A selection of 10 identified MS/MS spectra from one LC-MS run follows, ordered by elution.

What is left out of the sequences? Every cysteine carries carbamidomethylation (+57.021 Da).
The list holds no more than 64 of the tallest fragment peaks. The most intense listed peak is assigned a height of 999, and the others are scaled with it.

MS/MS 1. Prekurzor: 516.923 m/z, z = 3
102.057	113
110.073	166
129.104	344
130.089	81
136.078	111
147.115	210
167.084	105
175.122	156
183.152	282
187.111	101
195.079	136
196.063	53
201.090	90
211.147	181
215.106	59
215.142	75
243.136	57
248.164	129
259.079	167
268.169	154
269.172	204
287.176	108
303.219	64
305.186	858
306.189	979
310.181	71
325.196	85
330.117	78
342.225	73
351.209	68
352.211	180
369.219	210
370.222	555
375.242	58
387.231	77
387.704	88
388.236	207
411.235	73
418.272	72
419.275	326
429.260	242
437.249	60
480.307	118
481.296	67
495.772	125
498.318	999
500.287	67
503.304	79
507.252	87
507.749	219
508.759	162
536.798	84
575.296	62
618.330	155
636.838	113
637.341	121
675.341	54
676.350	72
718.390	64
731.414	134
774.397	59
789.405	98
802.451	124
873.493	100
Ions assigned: 175.122 y1 +R, 303.219 y2 +K, 503.304 y4 +AE, 618.330 y5 +D, 731.414 y6 +L, 802.451 y7 +A, 873.493 y8 +A, 437.249 y8 2+, 536.798 y10 2+ +AQ, 636.838 y12 2+ +AE, 259.079 b2-H2O, 330.117 b3-H2O, 102.057 a1, 637.341 y12 2+ 13C
Top candidate: EM(+15.99)AEAQAALDAEKR
How sure: 90%
Other candidates: -
Mods: oxidation on M2; Theoretical neutral mass: 1547.7250 Da

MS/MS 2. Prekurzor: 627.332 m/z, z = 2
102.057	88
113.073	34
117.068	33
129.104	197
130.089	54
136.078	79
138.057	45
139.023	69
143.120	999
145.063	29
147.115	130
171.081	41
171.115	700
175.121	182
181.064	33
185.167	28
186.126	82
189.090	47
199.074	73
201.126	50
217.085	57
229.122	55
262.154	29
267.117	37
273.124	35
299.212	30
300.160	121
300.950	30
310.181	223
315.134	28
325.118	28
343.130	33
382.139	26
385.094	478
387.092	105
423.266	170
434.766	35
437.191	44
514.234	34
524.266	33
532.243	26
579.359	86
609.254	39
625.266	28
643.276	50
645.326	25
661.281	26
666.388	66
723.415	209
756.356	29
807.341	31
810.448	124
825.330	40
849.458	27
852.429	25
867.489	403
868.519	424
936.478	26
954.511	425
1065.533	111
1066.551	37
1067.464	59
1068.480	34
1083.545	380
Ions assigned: 147.115 y1 +K, 310.181 y2 +Y, 423.266 y3 +I, 579.359 y5 +GV, 666.388 y6 +S, 723.415 y7 +G, 810.448 y8 +S, 954.511 y10 +SG, 1083.545 y11 +E, 171.115 b2 +AV, 300.160 b3 +E, 129.104 y1-H2O, 130.089 y1-NH3, 849.458 y9-H2O, 1065.533 y11-H2O, 143.120 a2, 117.068 int(SG-CO), 145.063 int(SG), 189.090 int(ES-CO), 199.074 int(ES-H2O), 201.126 int(VE-CO), 217.085 int(ES), 229.122 int(VE), 102.057 Imm-E, 136.078 Imm-Y
Top candidate: AVESGSGSGVIYK
How sure: 99%
Other candidates: -
Mods: none; Theoretical neutral mass: 1252.6299 Da; Species: Brochothrix thermosphacta

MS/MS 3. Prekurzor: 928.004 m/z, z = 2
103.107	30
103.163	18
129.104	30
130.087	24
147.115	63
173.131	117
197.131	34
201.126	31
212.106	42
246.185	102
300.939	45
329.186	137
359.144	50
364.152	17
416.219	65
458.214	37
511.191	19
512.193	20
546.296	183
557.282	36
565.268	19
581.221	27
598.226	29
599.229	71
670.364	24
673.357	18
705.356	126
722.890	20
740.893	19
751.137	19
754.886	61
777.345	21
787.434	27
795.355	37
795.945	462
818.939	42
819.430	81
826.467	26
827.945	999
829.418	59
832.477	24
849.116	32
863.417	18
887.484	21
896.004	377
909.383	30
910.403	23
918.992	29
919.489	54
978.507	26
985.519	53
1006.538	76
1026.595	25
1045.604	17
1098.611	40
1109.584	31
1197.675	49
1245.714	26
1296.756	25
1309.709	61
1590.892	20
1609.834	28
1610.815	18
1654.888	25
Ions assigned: 147.115 y1 +K, 246.185 y2 +V, 546.296 y5 +GNE, 829.418 y8 +PAD, 985.519 y9 +R, 1098.611 y10 +I, 1197.675 y11 +V, 1296.756 y12 +V, 1654.888 y15 +PNM(+15.99), 827.945 y15 2+, 201.126 b2 +SI, 1026.595 b9, 1309.709 b12 +PAD, 740.893 b14 2+ +GN, 1609.834 b15 +E, 129.104 y1-H2O, 130.087 y1-NH3, 1590.892 y15-CH4SO, 795.945 y15-CH4SO 2+, 818.939 y15-H2O 2+, 819.430 y15-NH3 2+, 1245.714 b12-CH4SO, 173.131 a2, 896.004 prec-CH4SO 2+, 918.992 prec-H2O 2+, 919.489 prec-NH3 2+, 212.106 int(PN), 359.144 int(PNM(+15.99)), 458.214 int(PNM(+15.99)V), 557.282 int(PNM(+15.99)VV)
Top candidate: SIPNM(+15.99)VVIRPADGNEVK
How sure: 99%
Other candidates: -
Mods: oxidation on M5; Theoretical neutral mass: 1853.9669 Da; Species: Brochothrix thermosphacta

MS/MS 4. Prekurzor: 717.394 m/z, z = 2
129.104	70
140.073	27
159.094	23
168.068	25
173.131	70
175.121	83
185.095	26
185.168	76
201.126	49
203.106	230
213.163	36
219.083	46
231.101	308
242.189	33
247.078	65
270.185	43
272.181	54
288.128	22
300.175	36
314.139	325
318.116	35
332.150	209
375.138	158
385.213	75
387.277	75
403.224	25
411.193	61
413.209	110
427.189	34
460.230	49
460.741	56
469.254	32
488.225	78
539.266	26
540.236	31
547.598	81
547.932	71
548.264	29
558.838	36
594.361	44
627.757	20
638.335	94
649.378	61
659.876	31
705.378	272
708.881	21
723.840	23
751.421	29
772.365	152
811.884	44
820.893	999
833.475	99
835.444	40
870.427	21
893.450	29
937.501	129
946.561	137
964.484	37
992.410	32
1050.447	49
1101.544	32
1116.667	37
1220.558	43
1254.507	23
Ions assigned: 175.121 y1 +R, 705.378 y6, 833.475 y7 +K, 946.561 y8 +L, 1116.667 y10 +GI, 558.838 y10 2+, 594.361 y11 2+ +A, 659.876 y12 2+ +M, 247.078 b2 +DM, 318.116 b3 +A, 375.138 b4 +G, 488.225 b5 +I, 937.501 b9-NH3, 469.254 b9-NH3 2+, 219.083 a2, 460.230 a5, 708.881 prec-NH3 2+
Top candidate: DMAGILKPQAAYR
How sure: 99%
Other candidates: -
Mods: none; Theoretical neutral mass: 1432.7497 Da

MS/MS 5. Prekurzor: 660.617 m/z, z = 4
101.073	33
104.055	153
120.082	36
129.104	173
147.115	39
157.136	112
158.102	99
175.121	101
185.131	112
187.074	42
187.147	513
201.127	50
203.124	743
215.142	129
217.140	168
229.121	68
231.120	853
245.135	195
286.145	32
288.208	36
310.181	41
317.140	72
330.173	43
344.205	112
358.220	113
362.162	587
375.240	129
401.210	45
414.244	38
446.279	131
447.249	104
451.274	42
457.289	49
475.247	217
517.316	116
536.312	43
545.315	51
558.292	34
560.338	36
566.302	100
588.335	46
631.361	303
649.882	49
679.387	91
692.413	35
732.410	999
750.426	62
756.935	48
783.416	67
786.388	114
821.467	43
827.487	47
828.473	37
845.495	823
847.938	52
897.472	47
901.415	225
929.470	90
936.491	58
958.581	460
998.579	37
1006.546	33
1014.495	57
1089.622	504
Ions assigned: 147.115 y1 +K, 310.181 y2 +Y, 558.292 y4 +TF, 786.388 y7 +GGN, 901.415 y8 +D, 1014.495 y9 +I, 1006.546 y18 2+, 215.142 b2 +TI, 330.173 b3 +D, 401.210 b4 +A, 756.935 b14 2+, 129.104 y1-H2O, 187.147 a2, 120.082 Imm-F
Top candidate: TIDAVKPFLNKGDILIDGGNTFYK
How sure: 90%
Other candidates: -
Mods: none; Theoretical neutral mass: 2638.4007 Da; Species: Brochothrix thermosphacta
Probably co-isolated: MVMLLTNAASIR, charge 2, m/z 660.37; its peaks: 175.121 y1, 231.120 b2, 288.208 y2, 362.162 b3, 375.240 y3, 446.279 y4, 475.247 b4, 517.316 y5, 588.335 b5, 631.361 y6, 732.410 y7, 845.495 y8, 958.581 y9, 1089.622 y10

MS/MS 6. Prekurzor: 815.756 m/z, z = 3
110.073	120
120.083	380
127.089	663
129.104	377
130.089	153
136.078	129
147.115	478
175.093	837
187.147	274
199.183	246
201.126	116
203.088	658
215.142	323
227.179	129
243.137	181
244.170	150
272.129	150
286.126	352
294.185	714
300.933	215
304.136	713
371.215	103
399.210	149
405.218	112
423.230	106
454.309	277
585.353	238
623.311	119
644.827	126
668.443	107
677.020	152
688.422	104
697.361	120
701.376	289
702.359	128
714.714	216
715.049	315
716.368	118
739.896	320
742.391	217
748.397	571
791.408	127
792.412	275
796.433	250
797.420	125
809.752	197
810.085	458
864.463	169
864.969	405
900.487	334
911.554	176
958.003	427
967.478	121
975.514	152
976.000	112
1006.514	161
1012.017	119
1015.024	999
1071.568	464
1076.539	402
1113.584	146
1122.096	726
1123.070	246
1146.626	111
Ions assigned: 147.115 y1 +K, 294.185 y2 +F, 423.230 y3 +E, 623.311 y5 +AE, 864.463 y7 +QI, 1076.539 y9 +PD, 739.896 y12 2+ +FVR, 796.433 y13 2+ +I, 864.969 y14 2+ +H, 900.487 y15 2+ +A, 958.003 y16 2+ +D, 1015.024 y17 2+ +N, 1071.568 y18 2+ +L, 714.714 y18 3+, 1122.096 y19 2+ +T, 748.397 y19 3+, 203.088 b2 +AM, 304.136 b3 +T, 967.478 b9, 791.408 b14 2+, 1012.017 b18 2+, 129.104 y1-H2O, 130.089 y1-NH3, 405.218 y3-H2O, 1006.514 y17-NH3 2+, 1113.584 y19-NH3 2+, 286.126 b3-H2O, 399.210 b4-H2O, 175.093 a2, 809.752 prec-H2O 3+, 810.085 prec-NH3 3+, 187.147 int(TL-CO), 215.142 int(TL), 110.073 Imm-H, 120.083 Imm-F, 715.049 y18 3+ 13C
Top candidate: AMTLNDAHIFVRPDQIAEEFK
How sure: 99%
Other candidates: -
Mods: none; Theoretical neutral mass: 2444.2158 Da; Species: Brochothrix thermosphacta

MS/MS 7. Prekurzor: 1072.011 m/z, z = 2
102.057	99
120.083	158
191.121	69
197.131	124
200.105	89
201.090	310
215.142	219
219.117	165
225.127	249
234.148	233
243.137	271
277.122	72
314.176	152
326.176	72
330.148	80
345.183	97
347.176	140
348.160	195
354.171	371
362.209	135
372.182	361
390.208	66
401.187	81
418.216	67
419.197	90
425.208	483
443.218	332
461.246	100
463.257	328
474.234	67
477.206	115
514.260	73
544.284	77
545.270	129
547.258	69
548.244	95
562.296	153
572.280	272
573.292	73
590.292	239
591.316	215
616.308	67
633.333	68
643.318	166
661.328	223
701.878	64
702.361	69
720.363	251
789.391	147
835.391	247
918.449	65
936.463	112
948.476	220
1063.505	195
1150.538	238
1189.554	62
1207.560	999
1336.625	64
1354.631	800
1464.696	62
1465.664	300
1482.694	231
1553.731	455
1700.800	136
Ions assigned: 234.148 y2 +SK, 362.209 y3 +Q, 463.257 y4 +T, 591.316 y5 +Q, 720.363 y6 +E, 835.391 y7 +D, 948.476 y8 +L, 1063.505 y9 +D, 1150.538 y10 +S, 1207.560 y11 +G, 1354.631 y12 +F, 1482.694 y13 +Q, 1553.731 y14 +A, 1700.800 y15 +F, 243.137 b2 +EL, 372.182 b3 +E, 443.218 b4 +A, 590.292 b5 +F, 661.328 b6 +A, 789.391 b7 +Q, 936.463 b8 +F, 345.183 y3-NH3, 1189.554 y11-H2O, 1336.625 y12-H2O, 1465.664 y13-NH3, 225.127 b2-H2O, 354.171 b3-H2O, 425.208 b4-H2O, 572.280 b5-H2O, 643.318 b6-H2O, 918.449 b8-H2O, 102.057 a1, 215.142 a2, 562.296 a5, 633.333 a6, 191.121 int(AF-CO), 200.105 int(AQ), 201.090 int(EA), 219.117 int(AF), 314.176 int(LEA), 330.148 int(EAF-H2O), 347.176 int(FAQ), 348.160 int(EAF), 418.216 int(AFAQ), 419.197 int(EAFA), 461.246 int(LEAF), 120.083 Imm-F
Top candidate: ELEAFAQFGSDLDEQTQSK
How sure: 99%
Other candidates: -
Mods: none; Theoretical neutral mass: 2141.9753 Da; Species: Brochothrix thermosphacta

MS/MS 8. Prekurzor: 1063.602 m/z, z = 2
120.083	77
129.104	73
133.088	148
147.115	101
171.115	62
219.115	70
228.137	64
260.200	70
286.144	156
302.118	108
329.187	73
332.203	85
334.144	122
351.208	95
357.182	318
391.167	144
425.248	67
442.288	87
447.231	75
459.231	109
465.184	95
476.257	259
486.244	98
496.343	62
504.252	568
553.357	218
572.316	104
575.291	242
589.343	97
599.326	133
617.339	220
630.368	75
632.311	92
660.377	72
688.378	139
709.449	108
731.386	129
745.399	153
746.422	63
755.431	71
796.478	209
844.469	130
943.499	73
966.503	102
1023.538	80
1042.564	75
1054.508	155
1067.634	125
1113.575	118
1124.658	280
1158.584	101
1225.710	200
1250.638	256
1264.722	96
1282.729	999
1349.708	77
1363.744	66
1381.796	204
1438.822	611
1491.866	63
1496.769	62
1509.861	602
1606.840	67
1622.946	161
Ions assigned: 147.115 y1 +K, 260.200 y2 +L, 553.357 y5 +GHV, 709.449 y7 +GV, 796.478 y8 +S, 1067.634 y11 +GTI, 1124.658 y12 +G, 1225.710 y13 +T, 1282.729 y14 +G, 1381.796 y15 +V, 1438.822 y16 +G, 1509.861 y17 +A, 755.431 y17 2+, 1622.946 y18 +I, 171.115 b2 +GL, 286.144 b3 +D, 357.182 b4 +A, 504.252 b5 +F, 617.339 b6 +I, 688.378 b7 +A, 745.399 b8 +G, 844.469 b9 +V, 129.104 y1-H2O, 1264.722 y14-H2O, 746.422 y17-H2O 2+, 486.244 b5-H2O, 599.326 b6-H2O, 329.187 a4, 476.257 a5, 589.343 a6, 660.377 a7, 219.115 int(AF), 228.137 int(AGV), 332.203 int(AFI), 334.144 int(DAF), 447.231 int(LDAF), 120.083 Imm-F
Top candidate: GLDAFIAGVGTGGTISGVGHVLK
How sure: 99%
Other candidates: -
Mods: none; Theoretical neutral mass: 2125.1532 Da; Species: Brochothrix thermosphacta

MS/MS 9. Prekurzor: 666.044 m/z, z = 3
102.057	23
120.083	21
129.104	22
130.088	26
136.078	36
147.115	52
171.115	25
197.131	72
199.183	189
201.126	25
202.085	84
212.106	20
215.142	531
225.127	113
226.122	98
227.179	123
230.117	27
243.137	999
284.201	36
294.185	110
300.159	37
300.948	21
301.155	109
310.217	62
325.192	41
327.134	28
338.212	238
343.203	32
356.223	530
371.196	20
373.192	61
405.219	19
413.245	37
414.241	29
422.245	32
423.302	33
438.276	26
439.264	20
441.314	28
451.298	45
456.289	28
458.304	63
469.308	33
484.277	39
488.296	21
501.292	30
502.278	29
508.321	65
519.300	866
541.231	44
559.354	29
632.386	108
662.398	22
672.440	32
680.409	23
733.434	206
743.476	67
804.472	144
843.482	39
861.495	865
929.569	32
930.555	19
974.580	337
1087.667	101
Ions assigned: 147.115 y1 +K, 458.304 y4 +PTL, 559.354 y5 +T, 672.440 y6 +L, 743.476 y7 +A, 202.085 b2 +SN, 301.155 b3 +V, 414.241 b4 +L, 129.104 y1-H2O, 130.088 y1-NH3, 456.289 y9-H2O 2+
Top candidate: SNVLPNDVDLSVALTPTLK
How sure: 90%
Other candidates: -
Mods: none; Theoretical neutral mass: 1995.0888 Da; Species: Brochothrix thermosphacta
Probably co-isolated: ELLLGATLPQFK, charge 2, m/z 665.40; its peaks: 243.137 b2, 294.185 y2, 356.223 b3, 422.245 y3, 469.308 b4, 519.300 y4, 632.386 y5, 733.434 y6, 804.472 y7, 861.495 y8, 974.580 y9, 1087.667 y10

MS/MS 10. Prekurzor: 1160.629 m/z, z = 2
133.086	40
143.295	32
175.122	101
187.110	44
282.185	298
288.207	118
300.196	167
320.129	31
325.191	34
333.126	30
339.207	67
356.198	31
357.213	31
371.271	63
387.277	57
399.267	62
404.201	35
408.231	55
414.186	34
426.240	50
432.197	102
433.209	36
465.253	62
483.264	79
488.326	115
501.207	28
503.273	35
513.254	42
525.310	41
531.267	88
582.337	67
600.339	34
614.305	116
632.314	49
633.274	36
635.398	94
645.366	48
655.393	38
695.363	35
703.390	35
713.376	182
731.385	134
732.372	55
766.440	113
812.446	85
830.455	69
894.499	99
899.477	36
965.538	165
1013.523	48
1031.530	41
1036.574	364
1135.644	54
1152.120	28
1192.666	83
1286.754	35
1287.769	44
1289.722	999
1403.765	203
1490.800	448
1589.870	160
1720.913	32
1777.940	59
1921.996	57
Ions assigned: 175.122 y1 +R, 288.207 y2 +L, 387.277 y3 +V, 488.326 y4 +T, 635.398 y5 +F, 766.440 y6 +M, 894.499 y7 +Q, 965.538 y8 +A, 1036.574 y9 +A, 1135.644 y10 +V, 1192.666 y11 +G, 1289.722 y12 +P, 645.366 y12 2+, 1403.765 y13 +N, 1490.800 y14 +S, 1589.870 y15 +V, 1720.913 y16 +M, 1777.940 y17 +G, 1921.996 y19 +GS, 187.110 b2 +VS, 300.196 b3 +I, 399.267 b4 +V, 600.339 b7 +GSG, 731.385 b8 +M, 830.455 b9 +V, 1031.530 b11 +SN, 282.185 b3-H2O, 525.310 b6-H2O, 582.337 b7-H2O, 713.376 b8-H2O, 812.446 b9-H2O, 899.477 b10-H2O, 1013.523 b11-H2O, 371.271 a4, 703.390 a8, 1152.120 prec-NH3 2+, 325.191 int(PGVA), 333.126 int(GSGM), 432.197 int(MVSN)
Top candidate: VSIVGSGMVSNPGVAAQMFTVLR
How sure: 99%
Other candidates: -
Mods: none; Theoretical neutral mass: 2319.2079 Da

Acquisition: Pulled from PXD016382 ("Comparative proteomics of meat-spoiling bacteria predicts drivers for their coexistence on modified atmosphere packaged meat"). Recorded for this sample: material: bacterial cells; medium: meat simulation medium; time: exponential growth phase. Digestion: trypsin. The mass spectrometer used was Q Exactive HF-X, with HCD as the fragmentation method.